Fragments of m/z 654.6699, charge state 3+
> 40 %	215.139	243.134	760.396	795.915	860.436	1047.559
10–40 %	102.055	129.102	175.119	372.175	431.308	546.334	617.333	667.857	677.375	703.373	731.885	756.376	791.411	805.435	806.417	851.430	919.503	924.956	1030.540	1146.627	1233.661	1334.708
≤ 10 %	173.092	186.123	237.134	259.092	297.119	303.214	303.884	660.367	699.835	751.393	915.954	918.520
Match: LEEAGGATSVQIEMN[Deamidated]KKR, probability 0.99
Monoisotopic mass: 1960.9888 Da; Error: -0.5 ppm; Neutral mass: 1960.988 Da
Peak annotations:
ion	m/z
a2	215.139
b2	243.134
y14++	760.396
y8	1047.559
y16++	860.436
y15++	795.915
y11++	667.857
y7	919.503
y6	806.417
y16-H2O++	851.430
y3	431.308
y1	175.119
y10	1233.661
b3	372.175
y9	1146.627
y13++	731.885
y4	546.334
y17++	924.956
y11	1334.708
y10++	617.333
imm. E	102.055
y5	677.375
y12++	703.373
y8-NH3	1030.540
y2	303.214
internal EE	259.092
internal AT	173.092
y14-H2O++	751.393
y17-H2O++	915.954

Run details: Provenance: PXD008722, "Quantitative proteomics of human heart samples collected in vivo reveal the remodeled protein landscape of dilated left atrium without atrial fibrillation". Species sampled: Homo sapiens. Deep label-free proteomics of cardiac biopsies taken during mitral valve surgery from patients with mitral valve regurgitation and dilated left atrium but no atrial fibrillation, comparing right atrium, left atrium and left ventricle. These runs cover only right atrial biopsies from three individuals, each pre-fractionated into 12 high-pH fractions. Digestion was done with trypsin. Mass spectrometer Q Exactive, fragmentation HCD.